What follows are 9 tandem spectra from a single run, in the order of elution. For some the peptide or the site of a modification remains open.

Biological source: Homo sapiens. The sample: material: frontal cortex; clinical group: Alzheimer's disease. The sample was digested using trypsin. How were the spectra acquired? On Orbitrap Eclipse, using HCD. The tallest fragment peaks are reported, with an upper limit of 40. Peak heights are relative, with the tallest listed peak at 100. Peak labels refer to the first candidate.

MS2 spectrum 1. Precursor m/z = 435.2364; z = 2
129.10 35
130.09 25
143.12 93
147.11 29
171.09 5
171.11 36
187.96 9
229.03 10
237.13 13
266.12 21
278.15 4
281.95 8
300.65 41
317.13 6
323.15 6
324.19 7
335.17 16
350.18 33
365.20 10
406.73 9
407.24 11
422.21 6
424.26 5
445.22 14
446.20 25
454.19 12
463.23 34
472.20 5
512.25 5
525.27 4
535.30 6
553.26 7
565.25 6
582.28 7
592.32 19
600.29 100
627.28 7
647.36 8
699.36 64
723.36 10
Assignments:
129.10 → y1-H2O
130.09 → y1-NH3
143.12 → a2
147.11 → y1
171.11 → b2
237.13 → internal VH
266.12 → internal HQ
278.15 → y2
300.65 → y5++
317.13 → internal QGM
323.15 → internal HQG
335.17 → y3
350.18 → y6++
365.20 → internal VHQ
406.73 → y7++
407.24 → b4
422.21 → internal VHQG
445.22 → y4-H2O
446.20 → y4-NH3
454.19 → internal HQGM
463.23 → y4
535.30 → b5
592.32 → b6
600.29 → y5
699.36 → y6
723.36 → b7
Peptide: GLVHQGMK
Est. probability: 0.99
Could also be: none
Modifications: none
Formula: C37H64N12O10S
Bonds covered: 7 of 7
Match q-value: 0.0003
Neutral mass: 868.458 Da

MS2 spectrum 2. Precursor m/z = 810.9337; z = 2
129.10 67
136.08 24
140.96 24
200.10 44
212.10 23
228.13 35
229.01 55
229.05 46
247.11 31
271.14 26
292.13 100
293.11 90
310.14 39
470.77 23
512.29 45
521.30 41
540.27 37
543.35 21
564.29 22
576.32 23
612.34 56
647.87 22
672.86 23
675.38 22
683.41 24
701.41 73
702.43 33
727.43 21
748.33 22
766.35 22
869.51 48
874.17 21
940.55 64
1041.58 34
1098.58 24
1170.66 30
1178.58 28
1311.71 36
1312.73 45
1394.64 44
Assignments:
136.08 → imm(Y)
200.10 → internal QA
271.14 → internal QAA
292.13 → y2-H2O
293.11 → y2-NH3
310.14 → y2
470.77 → b10++
512.29 → b11-H2O++
521.30 → b11++
540.27 → internal PAATQA
543.35 → b5
576.32 → b12-H2O++
612.34 → b13-NH3++
683.41 → b7-H2O
701.41 → b7
869.51 → b9
940.55 → b10
1041.58 → b11
1311.71 → b14
1312.73 → b14 iso1
Peptide: KVTITGTPAATQAAQY
Est. probability: 0.90
Could also be: none
Modifications: none
Formula: C71H117N19O24
Bonds covered: 6 of 15
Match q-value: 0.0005
Neutral mass: 1619.853 Da

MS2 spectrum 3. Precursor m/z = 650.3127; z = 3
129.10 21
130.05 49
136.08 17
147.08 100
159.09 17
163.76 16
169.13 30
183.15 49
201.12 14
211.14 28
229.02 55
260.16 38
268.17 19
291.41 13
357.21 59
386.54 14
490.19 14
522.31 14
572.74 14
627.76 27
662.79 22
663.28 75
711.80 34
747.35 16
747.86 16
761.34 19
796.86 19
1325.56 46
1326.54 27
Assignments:
130.05 → y1-NH3
147.08 → y1
159.09 → imm(W)
183.15 → internal PL-CO
211.14 → internal PL
260.16 → y2
268.17 → internal APV
357.21 → y3
627.76 → b10++
663.28 → b11++
711.80 → b12++
761.34 → b13++
796.86 → b14++
1325.56 → b11
Peptide: WQN[Deamidated]VHFHC[Carbamidomethyl]SGAPVAPLQ
Est. probability: 0.75
Could also be: WQ[Deamidated]NVHFHC[Carbamidomethyl]SGAPVAPLQ - 0.10
Localization is not certain.
Neutral mass: 1947.916 Da

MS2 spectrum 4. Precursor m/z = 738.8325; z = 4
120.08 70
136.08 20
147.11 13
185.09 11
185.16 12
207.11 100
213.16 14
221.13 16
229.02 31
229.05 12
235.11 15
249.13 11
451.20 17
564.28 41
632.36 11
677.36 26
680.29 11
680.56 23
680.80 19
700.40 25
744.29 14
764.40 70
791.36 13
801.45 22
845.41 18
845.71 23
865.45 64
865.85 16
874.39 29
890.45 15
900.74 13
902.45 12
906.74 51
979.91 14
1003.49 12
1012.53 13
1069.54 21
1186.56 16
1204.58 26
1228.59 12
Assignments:
120.08 → imm(F)
136.08 → imm(Y)
147.11 → y1
207.11 → a2
235.11 → b2
632.36 → y6
874.39 → y22+++
890.45 → y8
906.74 → y23+++
Peptide: SFPSYYTSHVQEEQIEVEETIEAAK plus a calcium ion in place of two protons (+37.947 Da), site not determined
Est. probability: 0.40
Could also be: none
Neutral mass: 2951.301 Da

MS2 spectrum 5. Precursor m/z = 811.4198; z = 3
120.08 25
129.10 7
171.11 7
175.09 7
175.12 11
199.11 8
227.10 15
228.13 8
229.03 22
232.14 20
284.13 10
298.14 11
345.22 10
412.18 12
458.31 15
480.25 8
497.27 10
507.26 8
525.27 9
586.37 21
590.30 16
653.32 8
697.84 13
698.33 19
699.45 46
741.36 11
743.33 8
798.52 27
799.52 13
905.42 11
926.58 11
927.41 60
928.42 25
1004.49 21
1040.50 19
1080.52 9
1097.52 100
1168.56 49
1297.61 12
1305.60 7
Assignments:
120.08 → imm(F)
175.12 → y1
232.14 → y2
345.22 → y3
458.31 → y4
586.37 → y5
653.32 → b6-H2O
699.45 → y6
798.52 → y7
905.42 → b8
926.58 → y8
1004.49 → b9
Peptide: GETVFHYAVQGDNSQVLQLLGR at M+1
Est. probability: 0.90
Could also be: none
Modifications: none
Formula: C107H167N31O34
Bonds covered: 10 of 21
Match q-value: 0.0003
Neutral mass: 2431.238 Da (M+1 peak)

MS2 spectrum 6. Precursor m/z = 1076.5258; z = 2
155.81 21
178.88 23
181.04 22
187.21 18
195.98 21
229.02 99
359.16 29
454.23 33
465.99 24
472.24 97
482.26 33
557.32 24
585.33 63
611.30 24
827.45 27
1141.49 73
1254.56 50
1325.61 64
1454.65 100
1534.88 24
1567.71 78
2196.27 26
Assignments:
359.16 → internal TEQ
454.23 → b4-H2O
472.24 → b4
482.26 → y4
585.33 → b5
611.30 → y5
827.45 → b7
1141.49 → y10
1254.56 → y11
1325.61 → y12
1454.65 → y13
1567.71 → y14
Peptide: ITEQLIEAIN[Ammonia-loss]NGDFEAYTK
Est. probability: 0.20
Could also be: ITEQLIEAINN[Ammonia-loss]GDFEAYTK - 0.20
Localization is not certain.
Neutral mass: 2151.037 Da

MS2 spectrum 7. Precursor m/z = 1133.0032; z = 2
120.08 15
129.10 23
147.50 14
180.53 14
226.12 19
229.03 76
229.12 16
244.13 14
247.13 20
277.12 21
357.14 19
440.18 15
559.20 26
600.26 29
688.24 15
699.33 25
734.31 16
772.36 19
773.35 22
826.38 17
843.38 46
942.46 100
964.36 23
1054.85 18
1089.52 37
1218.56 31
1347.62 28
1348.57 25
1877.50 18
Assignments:
120.08 → imm(F)
226.12 → b2-H2O
229.12 → y2-H2O
244.13 → b2
247.13 → y2
277.12 → internal FE
600.26 → b6
772.36 → b8
843.38 → b9
942.46 → b10
1089.52 → b11
1218.56 → b12
1347.62 → b13
Peptide: DKPSGDTAAVFEEGGDVDDLLD
Est. probability: 0.90
Could also be: none
Modifications: none
Formula: C95H145N23O41
Bonds covered: 9 of 21
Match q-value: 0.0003
Neutral mass: 2263.992 Da

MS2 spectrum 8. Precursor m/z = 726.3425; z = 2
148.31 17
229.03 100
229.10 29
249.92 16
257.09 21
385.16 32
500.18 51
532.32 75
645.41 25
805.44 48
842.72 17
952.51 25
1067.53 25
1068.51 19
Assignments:
229.10 → a2
257.09 → b2
385.16 → b3
500.18 → b4
532.32 → y4
645.41 → y5
805.44 → y6
952.51 → y7
1067.53 → y8
Peptide: C[Pyro-carbamidomethyl]LQDFC[Carbamidomethyl]LPFLR
Est. probability: 0.75
Could also be: none
Neutral mass: 1450.670 Da

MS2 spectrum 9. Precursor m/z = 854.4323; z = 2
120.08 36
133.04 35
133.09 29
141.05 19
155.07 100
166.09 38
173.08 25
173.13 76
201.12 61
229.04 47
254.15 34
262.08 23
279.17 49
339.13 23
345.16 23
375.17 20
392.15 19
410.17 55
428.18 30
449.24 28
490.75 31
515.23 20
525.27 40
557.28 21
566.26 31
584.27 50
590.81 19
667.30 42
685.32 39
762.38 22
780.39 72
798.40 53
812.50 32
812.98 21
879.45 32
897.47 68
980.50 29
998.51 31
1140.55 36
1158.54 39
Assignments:
120.08 → imm(F)
133.04 → imm(C(cam))
166.09 → y1
173.13 → internal VT-CO
201.12 → internal VT
262.08 → internal TC[Carbamidomethyl]
279.17 → y2
339.13 → b4-H2O
345.16 → internal C[Carbamidomethyl]LA
375.17 → internal TC[Carbamidomethyl]L
410.17 → b5-H2O
428.18 → b5
566.26 → b7-H2O
584.27 → b7
667.30 → b8-H2O
685.32 → b8
780.39 → b9-H2O
798.40 → b9
879.45 → b10-H2O
897.47 → b10
980.50 → b11-H2O
998.51 → b11
1158.54 → b12
Peptide: DGPSAGVTIVTC[Carbamidomethyl]LASLF
Est. probability: 0.99
Could also be: none
Modifications: carbamidomethylation on C12
Formula: C75H122N18O25S
Bonds covered: 9 of 16
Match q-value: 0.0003
Neutral mass: 1706.850 Da